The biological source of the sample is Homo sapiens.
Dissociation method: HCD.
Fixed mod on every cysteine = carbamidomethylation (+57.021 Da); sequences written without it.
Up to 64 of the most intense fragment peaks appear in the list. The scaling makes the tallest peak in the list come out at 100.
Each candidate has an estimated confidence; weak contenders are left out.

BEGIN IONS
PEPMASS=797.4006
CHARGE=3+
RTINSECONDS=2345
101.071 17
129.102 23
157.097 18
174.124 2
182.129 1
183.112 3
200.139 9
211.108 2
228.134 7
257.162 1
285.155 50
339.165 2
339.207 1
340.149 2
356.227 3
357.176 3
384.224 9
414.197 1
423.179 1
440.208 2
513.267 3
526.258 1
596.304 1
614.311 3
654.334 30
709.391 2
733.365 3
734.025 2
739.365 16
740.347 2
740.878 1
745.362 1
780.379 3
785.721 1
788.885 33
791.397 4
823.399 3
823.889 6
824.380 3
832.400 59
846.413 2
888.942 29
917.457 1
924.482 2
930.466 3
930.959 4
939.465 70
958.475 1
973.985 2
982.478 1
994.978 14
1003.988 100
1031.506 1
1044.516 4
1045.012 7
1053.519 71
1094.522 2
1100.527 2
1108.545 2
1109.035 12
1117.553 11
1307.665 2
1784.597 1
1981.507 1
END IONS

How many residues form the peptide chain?
Peptide length = 22 residues.

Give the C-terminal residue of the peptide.
Cysteine, i.e. C.

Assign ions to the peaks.
846.413 -> y7, 1307.665 -> y11, 654.334 -> y11 2+, 788.885 -> y14 2+ +PGD, 832.400 -> y15 2+ +S, 888.942 -> y16 2+ +I, 939.465 -> y17 2+ +T, 1003.988 -> y18 2+ +E, 1053.519 -> y19 2+ +V, 1117.553 -> y20 2+ +Q, 157.097 -> b2 +GV, 285.155 -> b3 +Q, 384.224 -> b4 +V, 513.267 -> b5 +E, 614.311 -> b6 +T, 780.379 -> y14-NH3 2+, 823.399 -> y15-H2O 2+, 823.889 -> y15-NH3 2+, 930.466 -> y17-H2O 2+, 930.959 -> y17-NH3 2+, 994.978 -> y18-H2O 2+, 1044.516 -> y19-H2O 2+, 1045.012 -> y19-NH3 2+, 1108.545 -> y20-H2O 2+, 1109.035 -> y20-NH3 2+, 596.304 -> b6-H2O, 709.391 -> b7-H2O, 129.102 -> a2, 257.162 -> a3, 356.227 -> a4, 791.397 -> prec-H2O 3+, 200.139 -> int. VQ-CO, 228.134 -> int. VQ, 339.165 -> int. QVE-H2O, 357.176 -> int. QVE, 101.071 -> immonium Q

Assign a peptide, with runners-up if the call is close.
GVQVETISPGDGRTFPKRGQTC 0.99

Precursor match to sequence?
Error in ppm: -0.4 (calculated m/z 797.4009).

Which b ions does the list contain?
b2, b3, b4, b5 and b6.

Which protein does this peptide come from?
Peptidyl-prolyl cis-trans isomerase FKBP1A (FKBP1A, P62942), residues 2 to 23.